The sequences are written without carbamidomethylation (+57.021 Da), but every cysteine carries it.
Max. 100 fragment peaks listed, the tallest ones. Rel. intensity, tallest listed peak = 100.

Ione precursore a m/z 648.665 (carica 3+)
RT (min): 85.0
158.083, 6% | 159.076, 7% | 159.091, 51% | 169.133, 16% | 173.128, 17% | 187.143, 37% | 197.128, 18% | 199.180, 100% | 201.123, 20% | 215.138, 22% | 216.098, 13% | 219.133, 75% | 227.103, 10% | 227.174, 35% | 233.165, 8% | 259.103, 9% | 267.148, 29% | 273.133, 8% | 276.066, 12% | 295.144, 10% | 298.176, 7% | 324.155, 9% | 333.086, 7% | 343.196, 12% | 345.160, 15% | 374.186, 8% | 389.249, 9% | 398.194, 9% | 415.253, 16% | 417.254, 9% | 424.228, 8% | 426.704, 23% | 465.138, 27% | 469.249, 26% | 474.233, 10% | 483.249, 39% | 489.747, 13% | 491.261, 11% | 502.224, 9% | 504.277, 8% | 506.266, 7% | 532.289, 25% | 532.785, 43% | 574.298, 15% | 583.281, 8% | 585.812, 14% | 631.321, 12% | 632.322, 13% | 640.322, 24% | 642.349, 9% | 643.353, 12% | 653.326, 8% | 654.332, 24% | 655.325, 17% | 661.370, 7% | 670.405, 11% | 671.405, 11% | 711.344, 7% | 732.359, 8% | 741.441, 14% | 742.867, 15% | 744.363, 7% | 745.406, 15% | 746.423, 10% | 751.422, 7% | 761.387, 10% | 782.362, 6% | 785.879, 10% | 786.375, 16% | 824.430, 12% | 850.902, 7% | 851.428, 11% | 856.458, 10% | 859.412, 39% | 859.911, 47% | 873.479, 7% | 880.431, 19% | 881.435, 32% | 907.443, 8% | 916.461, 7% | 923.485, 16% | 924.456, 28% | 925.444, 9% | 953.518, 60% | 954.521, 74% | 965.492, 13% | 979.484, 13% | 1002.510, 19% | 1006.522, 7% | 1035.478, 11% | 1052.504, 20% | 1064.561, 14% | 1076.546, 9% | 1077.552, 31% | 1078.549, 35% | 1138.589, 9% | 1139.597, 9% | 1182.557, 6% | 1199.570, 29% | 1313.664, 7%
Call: IIFSGNLFQYQEDNKK [almost certain]
PTMs: none; Chemical formula: C89H134N22O27; Share of listed intensity explained: 22%; Backbone bonds with an ion: 8 of 15; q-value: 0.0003; Protein: Niban apoptosis regulator 2 (Niban2, A0A8C2M9G1); Species: Cricetulus griseus; Observed mass: 1942.973 Da; Residues whose order the peaks leave open: S4-L7, Q11-E12, N14-K16
Explained peaks: a2+ at 199.180 | y14++ isotope at 859.911 | y14++ at 859.412 | b2+ at 227.174 | y9+ at 1199.570 | y7+ at 924.456 | y8+ at 1052.504 | y13++ isotope at 786.375 | y8-NH3+ at 1035.478 | y13++ at 785.879 | y6+ at 761.387 | y3+ at 389.249 | y4+ at 504.277 | y15-NH3++ at 907.443 | y14-NH3++ at 850.902 | y6-NH3+ at 744.363 | y9-NH3+ at 1182.557

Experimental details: In terms of species, the sample is from Cricetulus griseus. Proteins were digested with trypsin. Precursors were fragmented using HCD; instrument: Orbitrap Eclipse.